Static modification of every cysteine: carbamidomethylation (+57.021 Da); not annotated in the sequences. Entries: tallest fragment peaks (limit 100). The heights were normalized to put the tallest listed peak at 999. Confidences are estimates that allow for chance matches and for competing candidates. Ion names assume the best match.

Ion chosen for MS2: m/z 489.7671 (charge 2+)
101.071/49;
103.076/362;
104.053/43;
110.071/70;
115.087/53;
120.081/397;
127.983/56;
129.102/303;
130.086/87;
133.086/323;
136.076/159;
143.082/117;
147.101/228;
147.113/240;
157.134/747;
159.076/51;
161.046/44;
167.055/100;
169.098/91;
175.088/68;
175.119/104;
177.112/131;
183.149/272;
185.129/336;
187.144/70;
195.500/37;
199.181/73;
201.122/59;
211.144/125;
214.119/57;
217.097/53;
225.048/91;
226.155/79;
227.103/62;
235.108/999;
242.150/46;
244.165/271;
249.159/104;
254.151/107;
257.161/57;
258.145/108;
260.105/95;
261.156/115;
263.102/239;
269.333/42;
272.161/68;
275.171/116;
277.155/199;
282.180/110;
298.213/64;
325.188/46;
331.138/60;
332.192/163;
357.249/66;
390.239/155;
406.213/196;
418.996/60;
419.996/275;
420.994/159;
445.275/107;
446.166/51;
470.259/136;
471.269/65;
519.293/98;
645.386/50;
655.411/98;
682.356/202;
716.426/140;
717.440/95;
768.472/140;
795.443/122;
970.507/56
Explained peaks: y1 +K at 147.113 | y2 +N at 261.156 | y3 +A at 332.192 | y4 +I at 445.275 | y6 +SL at 645.386 | y7 +A at 716.426 | b2 +DF at 263.102 | y1-H2O at 129.102 | y1-NH3 at 130.086 | a2 at 235.108 | int. ASL-H2O at 254.151 | int. ASL at 272.161 | imm F at 120.081
Candidates:
1) DFASLIANK, probability 99%
Modified residues: none | Explained intensity: 29% | Cleavages seen: 6 of 8 | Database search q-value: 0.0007 | From protein: Ion transport domain-containing protein (CHLRE_16g655950v5, A0A2K3CT75) | Protein's organism: Chlamydomonas reinhardtii
Probably co-isolated: ALLYLMQK, 2+, precursor 490.29. Ions: b2 at 185.129 | y2 at 275.171 | b3 at 298.213 | y3 at 406.213 | y4 at 519.293 | y5 at 682.356 | y6 at 795.443

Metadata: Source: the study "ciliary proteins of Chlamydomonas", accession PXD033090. Sample organism: Chlamydomonas reinhardtii. The protease used was trypsin. MS2 spectra: HCD, acquired on Q Exactive HF.